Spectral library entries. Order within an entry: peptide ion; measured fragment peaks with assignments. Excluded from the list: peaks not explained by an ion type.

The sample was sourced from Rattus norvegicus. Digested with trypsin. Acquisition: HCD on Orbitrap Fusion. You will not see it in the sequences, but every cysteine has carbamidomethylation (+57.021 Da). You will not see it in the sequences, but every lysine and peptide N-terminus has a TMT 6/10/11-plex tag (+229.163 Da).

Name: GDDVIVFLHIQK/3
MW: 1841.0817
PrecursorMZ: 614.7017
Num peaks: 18
120.081 46 immonium F
223.155 20 internal LH-CO
230.170 96 intact tag
251.150 17 internal LH
376.276 60 y1
377.743 20 y4^2
487.308 20 y2-NH3
504.335 76 y2
517.246 59 b3
616.314 72 b4
617.419 58 y3
701.404 13 a5
729.398 100 b5
754.477 30 y4
828.467 82 b6
867.561 10 y5
975.535 50 b7
1088.618 19 b8
Confidence: 0.99

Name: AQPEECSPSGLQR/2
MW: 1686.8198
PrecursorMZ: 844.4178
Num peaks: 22
158.092 8 y1-NH3
175.119 25 y1
226.119 6 internal QP
227.103 11 internal PE
230.170 100 intact tag
273.212 27 a1
286.151 9 y2-NH3
301.207 53 b1
303.177 7 y2
356.145 10 internal PEE
401.272 23 a2
429.266 42 b2
640.341 7 y6-NH3
655.363 14 b4
657.370 16 y6
744.399 8 y7
784.404 8 b5
904.431 16 y8
944.437 8 b6
1031.468 6 b7
1033.472 13 y9
1259.569 33 y11
Confidence: 0.99

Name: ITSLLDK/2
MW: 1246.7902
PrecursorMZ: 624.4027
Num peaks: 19
230.170 100 intact tag
315.259 27 a1
343.254 25 b1
376.276 65 y1
444.302 14 b2
491.303 18 y2
503.339 5 a3
513.324 4 b3-H2O
531.334 23 b3
604.387 20 y3
615.398 6 p-H2O^2
616.423 9 a4
626.407 5 b4-H2O
644.418 22 b4
717.471 8 y4
757.503 13 b5
804.503 15 y5
872.529 28 b6
905.551 33 y6
Confidence: 0.99

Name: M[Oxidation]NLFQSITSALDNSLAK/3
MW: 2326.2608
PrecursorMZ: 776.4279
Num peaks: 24
120.081 48 immonium F
230.170 64 intact tag
276.134 9 internal FQ
376.276 75 y1
427.251 9 b2-CH4SO
447.313 100 y2
491.249 42 b2
540.335 20 b3-CH4SO
560.397 35 y3
576.337 13 a3
604.333 77 b3
647.429 27 y4
687.403 24 b4-CH4SO
723.405 11 a4
744.446 11 y5-NH3
751.401 63 b4
761.472 27 y5
815.462 26 b5-CH4SO
876.499 30 y6
879.460 31 b5
902.493 25 b6-CH4SO
948.481 39 b6-H2O
966.492 36 b6
989.582 15 y7
Confidence: 0.99